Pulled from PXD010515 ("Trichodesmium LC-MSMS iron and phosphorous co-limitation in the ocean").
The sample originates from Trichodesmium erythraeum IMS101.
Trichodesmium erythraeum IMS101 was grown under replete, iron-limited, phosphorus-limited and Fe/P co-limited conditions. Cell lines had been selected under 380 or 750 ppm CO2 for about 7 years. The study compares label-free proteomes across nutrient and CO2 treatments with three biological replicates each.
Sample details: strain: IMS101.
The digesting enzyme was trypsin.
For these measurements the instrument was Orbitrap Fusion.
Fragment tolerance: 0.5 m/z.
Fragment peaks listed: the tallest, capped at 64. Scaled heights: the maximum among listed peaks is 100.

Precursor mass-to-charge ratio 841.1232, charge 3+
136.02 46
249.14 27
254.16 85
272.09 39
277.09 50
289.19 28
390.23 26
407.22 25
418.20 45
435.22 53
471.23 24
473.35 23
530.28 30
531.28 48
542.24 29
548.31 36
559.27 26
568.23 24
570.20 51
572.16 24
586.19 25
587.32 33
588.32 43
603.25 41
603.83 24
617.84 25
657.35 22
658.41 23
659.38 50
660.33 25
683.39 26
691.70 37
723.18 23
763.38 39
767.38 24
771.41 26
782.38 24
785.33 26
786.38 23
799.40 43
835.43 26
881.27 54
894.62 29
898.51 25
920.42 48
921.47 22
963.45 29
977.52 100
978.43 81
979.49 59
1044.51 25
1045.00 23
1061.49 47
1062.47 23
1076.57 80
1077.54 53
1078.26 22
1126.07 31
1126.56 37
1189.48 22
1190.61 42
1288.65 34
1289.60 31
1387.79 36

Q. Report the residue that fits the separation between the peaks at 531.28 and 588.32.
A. Peak-to-peak difference 57.04; matches glycine (G), residue mass 57.02.

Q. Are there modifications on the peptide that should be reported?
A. None to report.

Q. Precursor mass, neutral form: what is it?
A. Using (m/z − 1.00728) × 3, the mass is 2520.348 Da.

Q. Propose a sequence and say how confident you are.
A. ASIYLQSPHHVVIVGGGFAGLEAAK (prob. 99%)

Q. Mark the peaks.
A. 136.02: Y immonium, 254.16: b3-H2O+, 272.09: b3+, 289.19: y3+, 407.22: a4+, 418.20: y4+, 435.22: b4+, 531.28: y5+, 548.31: b5+, 568.23: b10++, 587.32: y18+++, 588.32: y6+, 659.38: y7+, 660.33: y7+ 13C, 763.38: b7+, 835.43: precursor-H2O+++, 920.42: y10+, 921.47: y10+ 13C, 977.52: y11+, 1044.51: y21++, 1076.57: y12+, 1077.54: y12+ 13C, 1126.07: y22++, 1288.65: y14+, 1289.60: y14+ 13C, 1387.79: y15+

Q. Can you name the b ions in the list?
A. b3, b4, b5, b7 and b10.